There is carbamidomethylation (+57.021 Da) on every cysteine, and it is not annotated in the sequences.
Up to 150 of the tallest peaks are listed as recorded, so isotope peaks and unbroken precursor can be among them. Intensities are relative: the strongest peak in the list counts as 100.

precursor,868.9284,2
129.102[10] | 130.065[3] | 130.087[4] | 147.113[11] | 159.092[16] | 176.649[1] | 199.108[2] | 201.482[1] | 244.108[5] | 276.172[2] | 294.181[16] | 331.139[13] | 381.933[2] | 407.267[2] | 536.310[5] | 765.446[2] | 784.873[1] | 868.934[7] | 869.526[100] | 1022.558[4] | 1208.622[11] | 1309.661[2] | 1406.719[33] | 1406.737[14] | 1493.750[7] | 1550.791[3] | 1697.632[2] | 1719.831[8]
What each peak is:
| m/z | ion |
|---|---|
| 129.102 | y1-H2O |
| 130.087 | y1-NH3 |
| 147.113 | y1 |
| 159.092 | immonium W |
| 199.108 | int PT |
| 244.108 | b2 |
| 276.172 | y2-H2O |
| 294.181 | y2 |
| 331.139 | b3 |
| 407.267 | y3 |
| 536.310 | y4 |
| 765.446 | y6 |
| 868.934 | p++ |
| 1022.558 | y8 |
| 1208.622 | y10 |
| 1309.661 | y11 |
| 1406.719 | y12 |
| 1493.750 | y13 |
| 1550.791 | y14 |
Top hit: WGSPTGEQETKELFK
Confidence: firm
Modified residues: none
Theoretical neutral mass: 1735.8417 Da
Error: +0.3 ppm
Matched intensity: 54%
Bonds covered: 11 of 14
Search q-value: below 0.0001
Source protein: Replication factor C small subunit (rfcS, A0A060HG31)
Species: Nitrososphaera viennensis
Precursor neutral mass: 1735.842 Da

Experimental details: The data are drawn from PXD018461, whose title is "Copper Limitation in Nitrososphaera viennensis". Sampled organism(s): Nitrososphaera viennensis EN76. Conditions of this sample: strain: EN76; material: cells; treatment: copper limitation (TETA chelator); time: 13 days; extract: TRIzol protein extract. The peptides come from proteins digested with trypsin. Note that the instrument was Q Exactive Plus. These are deconvoluted peaks, so an ion of higher charge, the precursor included, can appear at its 1+ m/z.